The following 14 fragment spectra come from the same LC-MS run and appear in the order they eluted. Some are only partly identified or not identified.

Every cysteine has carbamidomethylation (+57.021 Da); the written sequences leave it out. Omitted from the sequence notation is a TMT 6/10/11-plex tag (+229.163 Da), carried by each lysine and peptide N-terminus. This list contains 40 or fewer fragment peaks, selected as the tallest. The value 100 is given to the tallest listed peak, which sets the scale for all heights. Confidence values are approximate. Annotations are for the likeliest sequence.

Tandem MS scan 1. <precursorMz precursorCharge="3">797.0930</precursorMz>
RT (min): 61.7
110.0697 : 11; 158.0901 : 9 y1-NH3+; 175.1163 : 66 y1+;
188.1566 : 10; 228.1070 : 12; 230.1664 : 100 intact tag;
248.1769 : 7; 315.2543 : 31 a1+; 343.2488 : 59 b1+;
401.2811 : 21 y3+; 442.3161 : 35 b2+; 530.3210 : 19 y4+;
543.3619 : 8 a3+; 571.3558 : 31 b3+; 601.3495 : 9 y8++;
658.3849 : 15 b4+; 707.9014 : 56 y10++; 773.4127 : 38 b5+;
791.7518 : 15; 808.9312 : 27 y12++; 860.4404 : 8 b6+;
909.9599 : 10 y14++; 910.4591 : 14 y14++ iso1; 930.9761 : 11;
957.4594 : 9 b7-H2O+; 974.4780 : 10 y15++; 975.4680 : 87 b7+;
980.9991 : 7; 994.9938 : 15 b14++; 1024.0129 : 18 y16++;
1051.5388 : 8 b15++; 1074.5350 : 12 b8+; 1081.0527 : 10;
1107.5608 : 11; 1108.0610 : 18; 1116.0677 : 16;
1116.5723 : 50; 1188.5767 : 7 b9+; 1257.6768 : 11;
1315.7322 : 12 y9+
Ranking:
1. LVESDSDVNANKEELLR	very high, 99%
PTMs: only the fixed ones; Protein match: Neuron navigator 1 (Nav1, Q8CH77); Organism: Mus musculus; Observed mass: 2388.257 Da

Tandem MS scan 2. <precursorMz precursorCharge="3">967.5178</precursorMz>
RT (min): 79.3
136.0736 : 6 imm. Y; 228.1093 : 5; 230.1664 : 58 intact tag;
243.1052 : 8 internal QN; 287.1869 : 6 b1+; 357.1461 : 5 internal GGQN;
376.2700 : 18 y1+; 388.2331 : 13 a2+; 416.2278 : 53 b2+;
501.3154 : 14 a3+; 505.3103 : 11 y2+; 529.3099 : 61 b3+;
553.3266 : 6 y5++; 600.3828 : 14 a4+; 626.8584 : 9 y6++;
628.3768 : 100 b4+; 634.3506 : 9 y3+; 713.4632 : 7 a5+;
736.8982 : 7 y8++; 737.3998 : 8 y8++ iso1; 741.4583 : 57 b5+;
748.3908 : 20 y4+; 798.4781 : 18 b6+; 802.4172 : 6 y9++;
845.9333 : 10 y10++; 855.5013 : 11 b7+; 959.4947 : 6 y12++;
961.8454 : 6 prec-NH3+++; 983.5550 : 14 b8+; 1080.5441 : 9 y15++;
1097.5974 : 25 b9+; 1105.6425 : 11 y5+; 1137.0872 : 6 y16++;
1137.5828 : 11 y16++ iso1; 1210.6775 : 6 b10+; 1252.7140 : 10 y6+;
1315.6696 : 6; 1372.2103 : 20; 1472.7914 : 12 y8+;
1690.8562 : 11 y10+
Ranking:
1. GEIVIGGQNISMGYFKNEEK	very high, 99%
PTMs: only the fixed ones; Protein match: Long-chain-fatty-acid--CoA ligase 4 (Acsl4, Q9QUJ7); Organism: Mus musculus; Observed mass: 2899.532 Da

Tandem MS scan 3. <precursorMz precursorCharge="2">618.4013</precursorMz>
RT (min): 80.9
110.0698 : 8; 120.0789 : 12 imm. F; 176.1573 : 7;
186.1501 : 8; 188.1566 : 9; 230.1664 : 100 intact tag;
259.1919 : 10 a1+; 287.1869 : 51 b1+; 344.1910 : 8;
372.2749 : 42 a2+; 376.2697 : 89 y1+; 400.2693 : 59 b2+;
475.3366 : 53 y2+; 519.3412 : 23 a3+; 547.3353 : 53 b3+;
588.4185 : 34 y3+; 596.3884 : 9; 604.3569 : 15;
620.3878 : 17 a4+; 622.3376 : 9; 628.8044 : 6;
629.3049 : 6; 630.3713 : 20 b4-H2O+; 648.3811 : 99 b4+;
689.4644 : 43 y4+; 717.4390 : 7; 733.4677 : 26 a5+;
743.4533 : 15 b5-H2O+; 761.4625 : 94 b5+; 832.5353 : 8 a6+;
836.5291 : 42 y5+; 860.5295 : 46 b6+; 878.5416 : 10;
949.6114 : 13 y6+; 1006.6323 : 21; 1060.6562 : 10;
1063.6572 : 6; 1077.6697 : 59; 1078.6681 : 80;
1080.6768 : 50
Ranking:
1. GLFTLVK	very high, 99%
PTMs: only the fixed ones; Protein match: Rab GTPase-activating protein 1-like (Rabgap1l, A6H6A9); Organism: Mus musculus; Observed mass: 1234.788 Da

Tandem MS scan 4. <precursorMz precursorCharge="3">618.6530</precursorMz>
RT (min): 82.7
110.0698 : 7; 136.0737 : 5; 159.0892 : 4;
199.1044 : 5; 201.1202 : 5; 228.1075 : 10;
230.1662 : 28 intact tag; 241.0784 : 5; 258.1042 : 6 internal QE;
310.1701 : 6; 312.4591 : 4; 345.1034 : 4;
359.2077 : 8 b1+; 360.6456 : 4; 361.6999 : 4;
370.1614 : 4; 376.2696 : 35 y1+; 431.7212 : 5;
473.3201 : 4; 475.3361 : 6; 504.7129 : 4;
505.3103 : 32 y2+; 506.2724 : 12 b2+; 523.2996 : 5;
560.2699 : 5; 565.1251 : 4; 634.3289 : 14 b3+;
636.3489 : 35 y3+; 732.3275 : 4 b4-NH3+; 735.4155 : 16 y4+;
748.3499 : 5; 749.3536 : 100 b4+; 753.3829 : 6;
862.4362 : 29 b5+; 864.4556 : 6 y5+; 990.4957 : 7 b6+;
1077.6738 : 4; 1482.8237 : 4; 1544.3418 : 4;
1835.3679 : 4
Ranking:
1. EFQDLQEVMEK	very high, 99%
PTMs: only the fixed ones; Protein match: mRNA export factor GLE1 (Gle1, Q8R322); Organism: Mus musculus; Observed mass: 1852.937 Da

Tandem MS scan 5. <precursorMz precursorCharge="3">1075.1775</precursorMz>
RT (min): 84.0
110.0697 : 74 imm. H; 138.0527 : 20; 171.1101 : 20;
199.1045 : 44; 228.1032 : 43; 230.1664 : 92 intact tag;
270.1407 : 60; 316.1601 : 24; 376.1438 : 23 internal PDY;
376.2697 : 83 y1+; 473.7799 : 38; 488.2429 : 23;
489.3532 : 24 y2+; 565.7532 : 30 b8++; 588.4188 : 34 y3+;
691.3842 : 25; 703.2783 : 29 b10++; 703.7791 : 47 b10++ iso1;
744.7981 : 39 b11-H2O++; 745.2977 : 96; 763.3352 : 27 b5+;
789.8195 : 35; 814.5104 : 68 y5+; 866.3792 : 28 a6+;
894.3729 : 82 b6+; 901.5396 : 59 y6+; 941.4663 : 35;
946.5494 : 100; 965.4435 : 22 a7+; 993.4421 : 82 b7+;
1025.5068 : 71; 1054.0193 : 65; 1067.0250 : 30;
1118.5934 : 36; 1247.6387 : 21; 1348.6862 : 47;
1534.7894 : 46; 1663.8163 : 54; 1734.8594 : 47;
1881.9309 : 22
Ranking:
1. MDETGMVHCDTAVGTPDYISPEVLK	high, 90%
PTMs: only the fixed ones; Protein match: Rho-associated protein kinase 2 (Rock2, P70336); Organism: Mus musculus; Observed mass: 3222.511 Da

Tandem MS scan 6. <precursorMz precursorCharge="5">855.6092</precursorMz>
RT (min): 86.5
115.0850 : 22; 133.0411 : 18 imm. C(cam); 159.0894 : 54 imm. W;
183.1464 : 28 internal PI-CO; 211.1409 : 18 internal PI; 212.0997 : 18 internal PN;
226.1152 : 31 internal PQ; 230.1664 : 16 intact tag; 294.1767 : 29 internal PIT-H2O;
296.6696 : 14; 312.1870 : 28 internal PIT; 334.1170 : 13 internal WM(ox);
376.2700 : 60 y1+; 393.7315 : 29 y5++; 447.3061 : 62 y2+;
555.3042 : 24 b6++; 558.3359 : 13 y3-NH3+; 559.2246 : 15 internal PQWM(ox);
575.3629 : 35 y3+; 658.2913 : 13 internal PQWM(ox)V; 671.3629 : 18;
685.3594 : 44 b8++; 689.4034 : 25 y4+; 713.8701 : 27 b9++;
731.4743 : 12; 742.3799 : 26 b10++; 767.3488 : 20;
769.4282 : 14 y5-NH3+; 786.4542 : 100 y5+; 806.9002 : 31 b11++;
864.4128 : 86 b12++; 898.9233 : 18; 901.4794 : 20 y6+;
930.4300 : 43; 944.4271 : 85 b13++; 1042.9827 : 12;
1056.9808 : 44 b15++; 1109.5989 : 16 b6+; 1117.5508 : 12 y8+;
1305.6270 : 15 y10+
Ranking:
1. KFCASGPYGGEDCPQWM(ox)VPITISTSEDPNQAK	very high, 99%
PTMs: oxidation on M17; Protein match: Puromycin-sensitive aminopeptidase (Npepps, Q11011); Organism: Mus musculus; Observed mass: 4273.010 Da

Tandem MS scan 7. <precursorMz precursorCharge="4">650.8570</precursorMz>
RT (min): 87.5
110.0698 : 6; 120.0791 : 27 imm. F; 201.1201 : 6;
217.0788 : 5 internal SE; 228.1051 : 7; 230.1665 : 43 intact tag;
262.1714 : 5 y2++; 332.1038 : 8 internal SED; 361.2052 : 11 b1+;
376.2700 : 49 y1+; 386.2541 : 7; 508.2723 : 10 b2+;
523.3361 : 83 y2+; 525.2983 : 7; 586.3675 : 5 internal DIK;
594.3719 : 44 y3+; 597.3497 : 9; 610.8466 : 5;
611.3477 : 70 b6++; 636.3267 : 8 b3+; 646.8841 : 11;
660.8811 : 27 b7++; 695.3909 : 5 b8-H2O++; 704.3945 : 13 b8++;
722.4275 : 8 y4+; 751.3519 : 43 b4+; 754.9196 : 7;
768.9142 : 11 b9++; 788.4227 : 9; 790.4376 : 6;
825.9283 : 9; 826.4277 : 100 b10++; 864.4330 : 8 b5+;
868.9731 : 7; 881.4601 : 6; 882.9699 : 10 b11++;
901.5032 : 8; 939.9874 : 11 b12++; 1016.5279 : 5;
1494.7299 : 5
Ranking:
1. MFQDIKVSEDLNQAFK	very high, 99%
PTMs: only the fixed ones; Protein match: Cullin-5 (Cul5, Q9D5V5); Organism: Mus musculus; Observed mass: 2599.399 Da

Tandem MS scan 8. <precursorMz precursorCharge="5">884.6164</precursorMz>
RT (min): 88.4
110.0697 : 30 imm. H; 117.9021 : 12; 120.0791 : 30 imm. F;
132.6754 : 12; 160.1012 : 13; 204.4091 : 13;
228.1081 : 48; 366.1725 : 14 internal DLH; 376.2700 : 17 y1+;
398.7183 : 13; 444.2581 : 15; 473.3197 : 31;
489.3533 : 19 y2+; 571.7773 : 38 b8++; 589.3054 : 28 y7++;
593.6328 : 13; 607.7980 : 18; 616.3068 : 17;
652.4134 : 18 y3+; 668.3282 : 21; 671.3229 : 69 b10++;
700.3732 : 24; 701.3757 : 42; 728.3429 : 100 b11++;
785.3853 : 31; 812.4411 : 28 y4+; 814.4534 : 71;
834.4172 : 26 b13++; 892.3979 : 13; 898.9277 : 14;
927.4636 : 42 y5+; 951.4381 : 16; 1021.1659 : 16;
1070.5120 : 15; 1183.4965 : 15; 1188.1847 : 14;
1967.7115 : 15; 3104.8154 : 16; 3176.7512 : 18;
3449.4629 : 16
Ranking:
1. ARENPSEEAQNLVEFTDEEGYGRYLDLHDCYLK	high, 90%
PTMs: only the fixed ones; Protein match: Splicing factor 3A subunit 3 (Sf3a3, Q9D554); Organism: Mus musculus; Observed mass: 4418.046 Da

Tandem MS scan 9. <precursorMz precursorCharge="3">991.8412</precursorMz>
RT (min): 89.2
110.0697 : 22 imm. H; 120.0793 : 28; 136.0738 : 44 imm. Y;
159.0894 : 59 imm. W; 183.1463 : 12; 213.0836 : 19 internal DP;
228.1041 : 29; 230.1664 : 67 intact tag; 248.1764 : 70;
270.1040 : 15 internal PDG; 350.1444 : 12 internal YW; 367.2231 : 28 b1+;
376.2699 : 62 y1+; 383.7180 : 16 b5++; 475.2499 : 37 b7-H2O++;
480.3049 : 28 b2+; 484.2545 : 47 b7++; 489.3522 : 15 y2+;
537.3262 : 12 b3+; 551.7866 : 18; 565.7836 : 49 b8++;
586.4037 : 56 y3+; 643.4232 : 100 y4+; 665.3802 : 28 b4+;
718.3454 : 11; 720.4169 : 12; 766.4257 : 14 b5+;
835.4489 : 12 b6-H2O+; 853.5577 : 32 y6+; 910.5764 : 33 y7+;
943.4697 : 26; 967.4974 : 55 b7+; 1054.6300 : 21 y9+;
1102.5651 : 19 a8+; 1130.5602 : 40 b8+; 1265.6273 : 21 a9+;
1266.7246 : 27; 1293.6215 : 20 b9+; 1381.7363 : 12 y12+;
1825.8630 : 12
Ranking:
1. HLGQTSNYYWIDPDGSGPLGPLK	very high, 99%
PTMs: only the fixed ones; Protein match: Contactin-associated protein-like 2 (Cntnap2, Q9CPW0); Organism: Mus musculus; Observed mass: 2972.502 Da

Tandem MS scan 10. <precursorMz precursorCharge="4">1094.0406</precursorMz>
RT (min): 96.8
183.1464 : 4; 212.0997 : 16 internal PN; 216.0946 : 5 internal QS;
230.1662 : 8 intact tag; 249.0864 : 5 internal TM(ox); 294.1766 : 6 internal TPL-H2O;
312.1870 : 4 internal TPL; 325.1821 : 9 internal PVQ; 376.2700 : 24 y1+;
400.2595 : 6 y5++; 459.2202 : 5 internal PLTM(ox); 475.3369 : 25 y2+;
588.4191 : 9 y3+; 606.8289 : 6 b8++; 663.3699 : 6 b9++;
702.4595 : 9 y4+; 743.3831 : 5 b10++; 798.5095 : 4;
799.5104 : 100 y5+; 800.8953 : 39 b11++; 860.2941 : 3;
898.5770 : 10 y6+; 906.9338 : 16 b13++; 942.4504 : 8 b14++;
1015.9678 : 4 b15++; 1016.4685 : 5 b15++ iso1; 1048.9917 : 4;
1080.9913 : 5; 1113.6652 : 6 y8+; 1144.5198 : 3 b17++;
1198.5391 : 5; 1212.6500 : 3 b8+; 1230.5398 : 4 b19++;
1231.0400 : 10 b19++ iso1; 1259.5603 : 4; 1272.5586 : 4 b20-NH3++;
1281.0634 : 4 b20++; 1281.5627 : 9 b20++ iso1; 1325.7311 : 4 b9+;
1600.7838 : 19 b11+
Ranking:
1. QTRPVQSWLCDPDAM(ox)EQGDTPLTM(ox)LQSQVPNIVK	very high, 99%
PTMs: oxidation on M15 and oxidation on M24; Protein match: Cullin-associated NEDD8-dissociated protein 1 (Cand1, Q6ZQ38); Organism: Mus musculus; Observed mass: 4372.133 Da

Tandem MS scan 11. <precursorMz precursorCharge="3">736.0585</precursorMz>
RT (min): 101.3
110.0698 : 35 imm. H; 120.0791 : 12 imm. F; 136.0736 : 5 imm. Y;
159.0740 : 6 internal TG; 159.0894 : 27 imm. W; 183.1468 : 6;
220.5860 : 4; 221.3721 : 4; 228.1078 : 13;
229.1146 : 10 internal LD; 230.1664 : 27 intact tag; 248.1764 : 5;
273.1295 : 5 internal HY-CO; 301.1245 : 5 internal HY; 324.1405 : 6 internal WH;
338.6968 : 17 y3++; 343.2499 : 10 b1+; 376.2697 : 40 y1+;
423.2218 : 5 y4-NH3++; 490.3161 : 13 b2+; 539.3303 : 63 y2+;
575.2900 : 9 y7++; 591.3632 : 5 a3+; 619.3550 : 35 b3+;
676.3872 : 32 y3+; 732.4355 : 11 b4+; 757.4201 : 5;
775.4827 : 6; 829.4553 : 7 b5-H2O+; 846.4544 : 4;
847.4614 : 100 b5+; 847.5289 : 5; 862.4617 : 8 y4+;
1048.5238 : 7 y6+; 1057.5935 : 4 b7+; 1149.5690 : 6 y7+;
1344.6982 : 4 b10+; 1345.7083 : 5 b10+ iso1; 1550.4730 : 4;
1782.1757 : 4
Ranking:
1. LFELDPLTGEWHYK	very high, 99%
PTMs: only the fixed ones; Protein match: Oxysterol-binding protein-related protein 8 (Osbpl8, B9EJ86); Organism: Mus musculus; Observed mass: 2205.154 Da

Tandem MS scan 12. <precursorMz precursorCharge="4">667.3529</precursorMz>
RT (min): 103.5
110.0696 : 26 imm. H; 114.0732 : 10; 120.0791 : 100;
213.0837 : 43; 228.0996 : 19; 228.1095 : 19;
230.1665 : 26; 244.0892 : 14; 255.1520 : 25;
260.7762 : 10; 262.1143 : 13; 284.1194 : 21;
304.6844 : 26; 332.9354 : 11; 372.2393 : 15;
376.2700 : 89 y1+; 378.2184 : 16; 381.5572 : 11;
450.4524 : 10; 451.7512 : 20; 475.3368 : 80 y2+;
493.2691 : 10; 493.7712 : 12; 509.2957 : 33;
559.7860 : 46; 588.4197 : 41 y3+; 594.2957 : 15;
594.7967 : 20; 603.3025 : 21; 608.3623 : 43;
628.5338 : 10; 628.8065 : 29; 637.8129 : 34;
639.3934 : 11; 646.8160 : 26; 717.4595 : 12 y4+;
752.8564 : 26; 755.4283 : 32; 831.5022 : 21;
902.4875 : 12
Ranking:
1. DDAGWSPLHIAASAGRDEIVK	low, 50%
2. GRCYPEHYIAGVPYGELVK	very low, 10%
Different peptides fit this precursor.
Observed mass: 2665.382 Da

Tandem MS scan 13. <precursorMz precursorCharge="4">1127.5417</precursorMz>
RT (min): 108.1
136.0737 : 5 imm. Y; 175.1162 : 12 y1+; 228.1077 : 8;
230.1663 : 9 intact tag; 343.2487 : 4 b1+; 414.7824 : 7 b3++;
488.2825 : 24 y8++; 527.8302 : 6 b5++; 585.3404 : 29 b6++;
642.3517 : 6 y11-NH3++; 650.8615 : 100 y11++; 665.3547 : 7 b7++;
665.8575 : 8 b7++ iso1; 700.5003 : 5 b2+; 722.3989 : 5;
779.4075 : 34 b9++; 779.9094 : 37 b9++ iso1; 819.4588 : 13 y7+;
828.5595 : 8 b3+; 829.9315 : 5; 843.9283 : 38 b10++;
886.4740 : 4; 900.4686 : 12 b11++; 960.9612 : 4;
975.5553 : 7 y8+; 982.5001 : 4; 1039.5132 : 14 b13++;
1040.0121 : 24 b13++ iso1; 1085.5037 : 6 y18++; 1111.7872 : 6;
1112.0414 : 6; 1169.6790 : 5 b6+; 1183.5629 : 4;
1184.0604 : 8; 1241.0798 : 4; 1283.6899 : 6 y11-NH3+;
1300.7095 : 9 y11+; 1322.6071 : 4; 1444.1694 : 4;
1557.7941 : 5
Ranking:
1. LKQPEDCLDELYDIM(ox)YSCWSADPLDRPTFSVLR	high, 90%
PTMs: oxidation on M15; Protein match: Tyrosine-protein kinase Mer (Mertk, Q60805); Organism: Mus musculus; Observed mass: 4506.138 Da

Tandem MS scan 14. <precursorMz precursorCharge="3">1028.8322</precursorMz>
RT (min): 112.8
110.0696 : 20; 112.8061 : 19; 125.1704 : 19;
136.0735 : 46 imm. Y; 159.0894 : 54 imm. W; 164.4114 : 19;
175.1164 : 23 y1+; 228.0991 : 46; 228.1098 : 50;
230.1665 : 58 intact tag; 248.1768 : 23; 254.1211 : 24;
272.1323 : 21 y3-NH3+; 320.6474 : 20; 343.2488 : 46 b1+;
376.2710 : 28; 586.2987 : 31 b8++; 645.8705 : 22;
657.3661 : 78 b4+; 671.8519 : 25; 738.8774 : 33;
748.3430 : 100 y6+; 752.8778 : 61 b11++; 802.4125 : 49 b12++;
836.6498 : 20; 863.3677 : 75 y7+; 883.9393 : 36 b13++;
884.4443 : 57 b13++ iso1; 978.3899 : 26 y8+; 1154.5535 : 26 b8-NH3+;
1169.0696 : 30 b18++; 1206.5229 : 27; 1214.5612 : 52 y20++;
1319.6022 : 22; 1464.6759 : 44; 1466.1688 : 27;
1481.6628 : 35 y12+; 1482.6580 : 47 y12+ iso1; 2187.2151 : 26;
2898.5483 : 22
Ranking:
1. LAQDGWRDLGYVYLNIDDCWIGGR	high, 90%
PTMs: only the fixed ones; Protein match: Alpha-N-acetylgalactosaminidase (Naga, Q9QWR8); Organism: Mus musculus; Observed mass: 3083.475 Da

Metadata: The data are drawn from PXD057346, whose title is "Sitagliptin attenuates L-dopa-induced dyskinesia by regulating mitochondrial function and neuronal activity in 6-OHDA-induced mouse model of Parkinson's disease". Sampled organism(s): Mus musculus. Conditions of this sample: run type: fraction series; material: striatum; mixed conditions: vehicle + L-dopa and sitagliptin + L-dopa; fraction: fraction 11. Proteins were proteolysed with trypsin. Note that the data were acquired on Orbitrap Exploris 240 with HCD fragmentation.